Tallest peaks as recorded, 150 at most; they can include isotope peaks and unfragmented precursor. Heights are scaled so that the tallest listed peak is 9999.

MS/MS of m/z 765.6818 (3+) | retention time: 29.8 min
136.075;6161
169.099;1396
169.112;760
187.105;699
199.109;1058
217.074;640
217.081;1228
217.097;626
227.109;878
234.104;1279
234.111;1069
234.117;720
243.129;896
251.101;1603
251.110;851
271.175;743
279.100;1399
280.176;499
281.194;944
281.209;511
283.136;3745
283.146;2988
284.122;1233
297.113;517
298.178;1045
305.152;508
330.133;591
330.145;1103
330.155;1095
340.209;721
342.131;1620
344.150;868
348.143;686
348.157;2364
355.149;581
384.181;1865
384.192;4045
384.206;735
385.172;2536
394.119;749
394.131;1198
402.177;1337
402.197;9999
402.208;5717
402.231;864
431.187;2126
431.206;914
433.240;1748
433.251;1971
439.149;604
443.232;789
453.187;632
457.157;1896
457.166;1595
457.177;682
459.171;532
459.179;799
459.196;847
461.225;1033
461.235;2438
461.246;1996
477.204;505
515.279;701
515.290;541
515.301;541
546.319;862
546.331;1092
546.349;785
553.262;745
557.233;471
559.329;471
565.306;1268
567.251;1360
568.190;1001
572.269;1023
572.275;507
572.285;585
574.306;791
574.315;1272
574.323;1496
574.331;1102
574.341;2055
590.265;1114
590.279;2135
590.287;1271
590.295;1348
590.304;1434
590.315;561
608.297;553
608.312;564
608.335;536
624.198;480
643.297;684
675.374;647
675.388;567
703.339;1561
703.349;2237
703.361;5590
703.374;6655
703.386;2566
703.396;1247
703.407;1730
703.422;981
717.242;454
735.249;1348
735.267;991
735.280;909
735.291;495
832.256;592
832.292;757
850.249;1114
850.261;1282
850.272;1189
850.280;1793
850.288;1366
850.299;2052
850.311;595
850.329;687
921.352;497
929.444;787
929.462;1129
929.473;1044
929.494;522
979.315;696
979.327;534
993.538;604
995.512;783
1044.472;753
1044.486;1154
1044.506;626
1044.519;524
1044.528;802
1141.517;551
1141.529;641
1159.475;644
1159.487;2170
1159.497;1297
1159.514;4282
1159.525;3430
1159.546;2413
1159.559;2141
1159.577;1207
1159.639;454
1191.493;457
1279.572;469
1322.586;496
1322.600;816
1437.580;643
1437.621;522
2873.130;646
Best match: IPSYIEPEDDYDDVEIPANT, probability 0.99
Chemical formula: C101H147N21O40 | Monoisotopic mass: 2294.0114 Da | Error: +5.3 ppm | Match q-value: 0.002 | Source protein: SLP adapter and CSK-interacting membrane protein (SCIMP, Q6UWF3) | Position in protein: 121-140 | Taxon: Homo sapiens | Observed mass: 2294.024 Da
Matched peaks: 402.197 y4+, 136.075 Imm-Y, 703.361 b6+, 1159.514 b10+, 384.192 y4-H2O+, 283.136 internal PAN, 385.172 y4-NH3+, 461.235 b4+, 348.157 internal PSY, 590.279 internal PSYIE, 457.157 internal PEDD, 433.240 a4+, 342.131 internal PED, 574.323 b5+, 735.249 internal PEDDYD, 217.081 y2-NH3+, 1044.486 b9+, 929.462 b8+, 330.145 internal PSY-H2O, 546.331 a5+, 234.111 y2+, 298.178 b3+, 344.150 internal DVE, 1322.600 b11+, 443.232 b4-H2O+, 394.119 internal DDY, 515.279 y5+, 675.374 a6+, 330.133 internal DDV, 1141.517 b10-H2O+, 459.171 internal DDVE, 1437.621 b12+, 305.152 y3+

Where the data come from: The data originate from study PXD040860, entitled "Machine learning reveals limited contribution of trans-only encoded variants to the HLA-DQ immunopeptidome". Origin (species): Homo sapiens. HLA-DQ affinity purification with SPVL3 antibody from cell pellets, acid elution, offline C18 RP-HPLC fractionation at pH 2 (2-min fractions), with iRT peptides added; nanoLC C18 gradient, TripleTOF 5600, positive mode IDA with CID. No enzymatic digestion preceded the measurement of these peptides. Instrument: TripleTOF 5600.